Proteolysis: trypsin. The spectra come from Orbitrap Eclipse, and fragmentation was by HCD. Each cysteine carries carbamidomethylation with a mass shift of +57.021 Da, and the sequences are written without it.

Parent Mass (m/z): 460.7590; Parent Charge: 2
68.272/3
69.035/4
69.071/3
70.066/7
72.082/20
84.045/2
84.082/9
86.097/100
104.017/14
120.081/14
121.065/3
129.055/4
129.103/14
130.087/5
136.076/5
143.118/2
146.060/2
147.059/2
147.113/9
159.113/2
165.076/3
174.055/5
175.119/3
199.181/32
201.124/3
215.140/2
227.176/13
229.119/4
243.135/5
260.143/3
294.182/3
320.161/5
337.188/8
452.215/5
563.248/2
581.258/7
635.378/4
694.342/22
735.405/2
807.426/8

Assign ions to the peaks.
immonium E-H2O = 84.045 | immonium K-NH3 = 84.082 | immonium L/I = 86.097 | y1-H2O = 129.103 | y1-NH3 = 130.087 | y1 = 147.113 | a2 = 199.181 | internal IE-CO = 215.140 | b2 = 227.176 | internal IE = 243.135 | y2-NH3 = 320.161 | y2 = 337.188 | y3 = 452.215 | y4-H2O = 563.248 | y4 = 581.258 | y5 = 694.342 | y6 = 807.426

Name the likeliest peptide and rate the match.
ILIEDW[Trp->Kynurenin]K (highly likely)

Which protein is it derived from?
Glucosidase 2 subunit beta (PRKCSH, P14314), residues 143 to 149.